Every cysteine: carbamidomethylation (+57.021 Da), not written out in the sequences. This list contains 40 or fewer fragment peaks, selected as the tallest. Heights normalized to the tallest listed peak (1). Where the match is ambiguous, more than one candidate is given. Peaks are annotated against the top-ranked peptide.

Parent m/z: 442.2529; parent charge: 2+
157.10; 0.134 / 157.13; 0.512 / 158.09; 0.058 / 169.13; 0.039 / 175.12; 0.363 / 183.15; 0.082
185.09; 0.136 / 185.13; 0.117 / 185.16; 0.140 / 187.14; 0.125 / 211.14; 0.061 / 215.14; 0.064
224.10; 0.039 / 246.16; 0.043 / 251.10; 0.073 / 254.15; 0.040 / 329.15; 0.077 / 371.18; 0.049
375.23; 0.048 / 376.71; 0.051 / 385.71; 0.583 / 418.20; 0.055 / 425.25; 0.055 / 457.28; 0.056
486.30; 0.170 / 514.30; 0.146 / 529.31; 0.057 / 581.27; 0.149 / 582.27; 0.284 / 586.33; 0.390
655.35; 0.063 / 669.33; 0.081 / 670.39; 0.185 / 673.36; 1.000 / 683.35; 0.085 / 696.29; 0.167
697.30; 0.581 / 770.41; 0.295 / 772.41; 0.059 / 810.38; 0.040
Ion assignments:
ion	m/z
y1 +R	175.12
y2 +A	246.16
y5 +SPV	529.31
y6 +G	586.33
y7 +S	673.36
y8 +P	770.41
y8^2	385.71
b2 +IP	211.14
y1-NH3	158.09
y4-NH3	425.25
y7-H2O	655.35
y8-H2O^2	376.71
a2	183.15
internal PS-CO	157.10
internal PS	185.09
internal PSGS	329.15
Top hit: IPSGSPVAR (prob. 0.99)
Modified residues: none
Protein match: Glutamine synthetase family protein (SPO1302, Q5LTW0)

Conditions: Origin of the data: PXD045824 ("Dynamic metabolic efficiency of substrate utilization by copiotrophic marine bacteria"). Organisms in this study: Alteromonas macleodii and Ruegeria pomeroyi DSS-3. The sample was digested using trypsin. Mass spectrometer: Orbitrap Fusion.